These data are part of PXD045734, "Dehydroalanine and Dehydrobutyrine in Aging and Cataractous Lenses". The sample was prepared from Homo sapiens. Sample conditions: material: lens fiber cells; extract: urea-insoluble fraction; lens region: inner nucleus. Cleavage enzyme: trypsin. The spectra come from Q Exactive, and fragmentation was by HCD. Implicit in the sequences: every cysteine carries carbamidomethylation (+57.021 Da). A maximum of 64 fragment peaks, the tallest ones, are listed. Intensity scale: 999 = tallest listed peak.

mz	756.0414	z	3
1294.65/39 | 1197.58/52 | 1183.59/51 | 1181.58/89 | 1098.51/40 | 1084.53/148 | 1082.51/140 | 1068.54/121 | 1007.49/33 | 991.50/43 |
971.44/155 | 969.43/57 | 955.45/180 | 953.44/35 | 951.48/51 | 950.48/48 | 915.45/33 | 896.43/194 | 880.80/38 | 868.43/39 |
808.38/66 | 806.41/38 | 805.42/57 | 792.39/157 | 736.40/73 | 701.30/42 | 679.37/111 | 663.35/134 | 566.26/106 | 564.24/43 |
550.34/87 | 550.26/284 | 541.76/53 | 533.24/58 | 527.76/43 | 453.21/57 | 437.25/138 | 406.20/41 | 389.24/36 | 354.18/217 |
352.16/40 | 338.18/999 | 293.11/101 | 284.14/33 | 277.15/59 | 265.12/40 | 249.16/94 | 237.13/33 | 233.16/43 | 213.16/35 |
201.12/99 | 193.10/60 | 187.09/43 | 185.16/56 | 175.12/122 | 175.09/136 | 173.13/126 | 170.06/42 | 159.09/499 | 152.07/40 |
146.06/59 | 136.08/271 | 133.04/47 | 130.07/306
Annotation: [(338.18, "b3+"), (159.09, "imm. W"), (136.08, "imm. Y"), (896.43, "b8+"), (1082.51, "b9+"), (437.25, "b4+"), (173.13, "a2+"), (175.12, "y1+"), (679.37, "b6+"), (293.11, "int YE"), (201.12, "b2+"), (249.16, "int LY-CO"), (1181.58, "b10+"), (550.34, "b5+"), (736.40, "b7+"), (277.15, "int LY"), (185.16, "int VL-CO"), (541.76, "b9++"), (133.04, "imm. C(cam)"), (406.20, "int LYE"), (265.12, "int YE-CO"), (1294.65, "b11+"), (868.43, "a8+"), (213.16, "int VL"), (237.13, "int HV")]
Possible sequences: {"SLHVLEGCWVLYEMPNYR": 0.90}
Precursor mass error: +13.8 ppm
Intensity explained: 53%
Bonds covered: 11 of 17
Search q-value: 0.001
Neutral mass: 2265.102 Da
Cleavage: one end was not made by the enzyme
Order taken from the database: S1-L2, Y12-Y17